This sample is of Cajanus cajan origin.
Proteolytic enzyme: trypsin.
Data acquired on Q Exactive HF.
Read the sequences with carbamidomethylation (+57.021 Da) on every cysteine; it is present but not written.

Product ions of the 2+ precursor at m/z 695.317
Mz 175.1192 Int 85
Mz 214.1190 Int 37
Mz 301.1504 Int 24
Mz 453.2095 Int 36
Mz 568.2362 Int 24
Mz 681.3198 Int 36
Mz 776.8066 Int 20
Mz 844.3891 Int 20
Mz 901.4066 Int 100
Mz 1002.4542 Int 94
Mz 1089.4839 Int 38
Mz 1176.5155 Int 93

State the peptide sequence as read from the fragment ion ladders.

From precursor m/z 695.317 and charge 2+, the neutral mass comes to 1388.619 Da.

For the y series, read from the C-terminus and start from water plus a proton (19.018):
y1 175.1192: +156.1014 = R
y3 453.2095: +278.0903 = a gap that fits D + Y, or F + M, or M + M(+15.99) (order open)
y4 568.2362: +115.0267 = D
y5 681.3198: +113.0836 = L/I
y6 844.3891: +163.0693 = Y
y7 901.4066: +57.0175 = G
y8 1002.4542: +101.0476 = T
y9 1089.4839: +87.0297 = S
y10 1176.5155: +87.0316 = S
Difference between MH+ and the last y ion: 213.11 = a gap that fits G + R, or N + V (order open)

The b ladder begins at 1.007 (a proton) and is read from the N-terminus:
b2 214.1190: +213.1117 = a gap that fits G + R, or N + V (order open)
b3 301.1504: +87.0314 = S

So far the sequence reads [213.1117 Da]SSTGYLD[278.0903 Da]R, with masses in place of the unread parts. Read L as L or I.

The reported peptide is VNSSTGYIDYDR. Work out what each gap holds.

VN accounts for the 213.1117 gap (calc. 213.111).
YD accounts for the 278.0903 gap (calc. 278.090).
Peptide mass: 1388.621 Da (calculated).

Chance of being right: 99%
Fragment ions:
y1	175.1192
y3	453.2095
y4	568.2362
y5	681.3198
y6	844.3891
y7	901.4066
y8	1002.4542
y9	1089.4839
y10	1176.5155
b2	214.1190
b3	301.1504